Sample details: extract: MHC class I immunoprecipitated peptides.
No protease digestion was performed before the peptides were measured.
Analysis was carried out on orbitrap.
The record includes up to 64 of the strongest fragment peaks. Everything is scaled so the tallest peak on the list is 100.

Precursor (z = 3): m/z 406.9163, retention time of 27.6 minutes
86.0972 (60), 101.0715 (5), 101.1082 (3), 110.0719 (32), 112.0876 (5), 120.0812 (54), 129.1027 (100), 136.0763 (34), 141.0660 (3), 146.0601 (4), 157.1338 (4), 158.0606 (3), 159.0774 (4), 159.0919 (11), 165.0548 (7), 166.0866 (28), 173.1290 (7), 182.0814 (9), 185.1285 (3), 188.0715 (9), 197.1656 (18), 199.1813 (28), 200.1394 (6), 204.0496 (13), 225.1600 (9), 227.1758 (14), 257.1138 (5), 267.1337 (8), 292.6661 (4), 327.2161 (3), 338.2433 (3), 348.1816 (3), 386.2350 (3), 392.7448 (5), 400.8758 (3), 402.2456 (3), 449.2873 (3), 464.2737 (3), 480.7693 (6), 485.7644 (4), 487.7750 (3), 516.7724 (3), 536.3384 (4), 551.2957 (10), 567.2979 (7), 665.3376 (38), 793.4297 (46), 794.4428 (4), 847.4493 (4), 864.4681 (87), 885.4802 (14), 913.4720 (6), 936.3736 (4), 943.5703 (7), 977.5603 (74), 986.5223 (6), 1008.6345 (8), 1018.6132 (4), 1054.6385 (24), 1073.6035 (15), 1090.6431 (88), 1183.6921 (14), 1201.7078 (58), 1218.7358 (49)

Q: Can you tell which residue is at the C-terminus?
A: Residue: phenylalanine (F).

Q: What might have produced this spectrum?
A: KLLAKNRQTF - 99%

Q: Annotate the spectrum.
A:
* 86.0972 = imm L/I
* 101.0715 = imm Q
* 101.1082 = a(1)
* 112.0876 = imm R-NH3
* 120.0812 = imm F
* 157.1338 = LA-CO internal
* 166.0866 = y(1)
* 185.1285 = LA internal
* 199.1813 = LL-CO internal
* 200.1394 = AK internal
* 225.1600 = b(2)-NH3
* 227.1758 = LL internal
* 267.1337 = y(2)
* 338.2433 = b(3)-NH3
* 480.7693 = y(8)-NH3^2
* 551.2957 = y(4)
* 665.3376 = y(5)
* 793.4297 = y(6)
* 847.4493 = y(7)-NH3
* 864.4681 = y(7)
* 977.5603 = y(8)
* 1073.6035 = y(9)-NH3
* 1090.6431 = y(9)
* 1218.7358 = parent